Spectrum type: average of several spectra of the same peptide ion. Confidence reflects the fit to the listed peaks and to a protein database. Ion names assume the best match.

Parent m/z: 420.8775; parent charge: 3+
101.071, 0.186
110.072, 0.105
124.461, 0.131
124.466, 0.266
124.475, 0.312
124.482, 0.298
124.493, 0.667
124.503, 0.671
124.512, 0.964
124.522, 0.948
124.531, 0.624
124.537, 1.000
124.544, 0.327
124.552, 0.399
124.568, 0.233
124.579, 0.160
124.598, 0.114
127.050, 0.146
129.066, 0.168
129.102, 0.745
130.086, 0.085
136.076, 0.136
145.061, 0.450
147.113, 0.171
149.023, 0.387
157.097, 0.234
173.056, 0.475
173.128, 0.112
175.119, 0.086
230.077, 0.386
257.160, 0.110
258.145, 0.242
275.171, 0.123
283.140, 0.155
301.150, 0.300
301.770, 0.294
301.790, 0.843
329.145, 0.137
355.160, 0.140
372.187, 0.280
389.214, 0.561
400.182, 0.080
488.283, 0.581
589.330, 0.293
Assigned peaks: 147.113 is y1 +K | 275.171 is y2 +Q | 389.214 is y3 +N | 488.283 is y4 +V | 589.330 is y5 +T | 173.056 is b2 +N(deam)G | 230.077 is b3 +G | 329.145 is b4 +V | 400.182 is b5 +A | 129.102 is y1-H2O | 130.086 is y1-NH3 | 257.160 is y2-H2O | 258.145 is y2-NH3 | 372.187 is y3-NH3 | 145.061 is a2 | 301.150 is a4 | 101.071 is imm(Q)
What it could be: {"N(deam)GGVAGNTTVNQK": 0.99}
Modified residues: deamidation on N1 | Calculated monoisotopic mass: 1259.6106 Da | Share of listed intensity explained: 34% | Cleavages seen: 9 of 12 | Protein: Antigen 43 (flu, P39180) | Protein positions: 280-292 | Protein's organism: Escherichia coli

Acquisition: Sample source (organism): Escherichia coli. MS2 fragmentation method: HCD.